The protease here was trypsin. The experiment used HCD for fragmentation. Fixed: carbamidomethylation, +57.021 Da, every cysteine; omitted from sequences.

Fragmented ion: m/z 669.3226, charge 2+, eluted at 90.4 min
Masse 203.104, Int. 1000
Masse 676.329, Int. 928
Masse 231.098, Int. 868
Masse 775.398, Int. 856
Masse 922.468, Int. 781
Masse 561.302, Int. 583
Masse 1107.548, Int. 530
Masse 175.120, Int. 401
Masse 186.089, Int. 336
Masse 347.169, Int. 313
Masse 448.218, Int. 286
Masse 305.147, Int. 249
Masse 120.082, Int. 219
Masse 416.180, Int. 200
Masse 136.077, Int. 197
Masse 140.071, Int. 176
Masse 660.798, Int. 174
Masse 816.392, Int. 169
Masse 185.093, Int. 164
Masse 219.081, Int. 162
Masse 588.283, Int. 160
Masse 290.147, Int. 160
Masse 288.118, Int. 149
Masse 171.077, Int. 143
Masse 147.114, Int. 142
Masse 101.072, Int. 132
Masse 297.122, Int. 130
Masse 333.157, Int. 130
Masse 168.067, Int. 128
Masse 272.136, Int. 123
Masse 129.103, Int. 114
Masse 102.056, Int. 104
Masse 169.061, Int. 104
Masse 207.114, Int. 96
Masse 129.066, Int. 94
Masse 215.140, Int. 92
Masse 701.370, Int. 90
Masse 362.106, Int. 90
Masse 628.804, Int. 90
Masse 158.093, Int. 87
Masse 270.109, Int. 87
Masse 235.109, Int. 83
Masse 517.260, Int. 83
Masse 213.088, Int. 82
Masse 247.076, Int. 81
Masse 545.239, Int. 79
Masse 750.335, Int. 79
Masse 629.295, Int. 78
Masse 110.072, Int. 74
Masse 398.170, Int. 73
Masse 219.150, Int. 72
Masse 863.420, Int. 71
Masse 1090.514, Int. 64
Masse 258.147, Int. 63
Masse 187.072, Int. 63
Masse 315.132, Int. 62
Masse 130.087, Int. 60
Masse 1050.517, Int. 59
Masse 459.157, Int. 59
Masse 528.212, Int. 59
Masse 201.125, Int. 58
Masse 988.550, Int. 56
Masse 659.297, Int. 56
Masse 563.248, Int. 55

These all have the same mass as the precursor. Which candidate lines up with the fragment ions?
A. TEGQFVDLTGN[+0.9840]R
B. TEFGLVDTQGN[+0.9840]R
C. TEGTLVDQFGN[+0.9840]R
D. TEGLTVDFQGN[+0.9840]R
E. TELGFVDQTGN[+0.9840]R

A

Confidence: secure, 99%
Identified fragments:
203.10  a2
676.33  y6
231.10  b2
775.40  y7
922.47  y8
561.30  y5
1107.55  y10
175.12  y1
186.09  internal GQ
347.17  y3
448.22  y4
120.08  immonium F
416.18  b4
290.15  y2
288.12  b3
101.07  immonium Q
297.12  internal EGQ-H2O
333.16  internal GQF
272.14  y2-H2O
102.06  immonium E
169.06  internal EG-H2O
215.14  internal LT
158.09  y1-NH3
270.11  b3-H2O
213.09  b2-H2O
545.24  b5-H2O
398.17  b4-H2O
1090.51  y10-NH3
187.07  internal EG
315.13  internal EGQ
1050.52  y9
659.30  y6-NH3
563.25  b5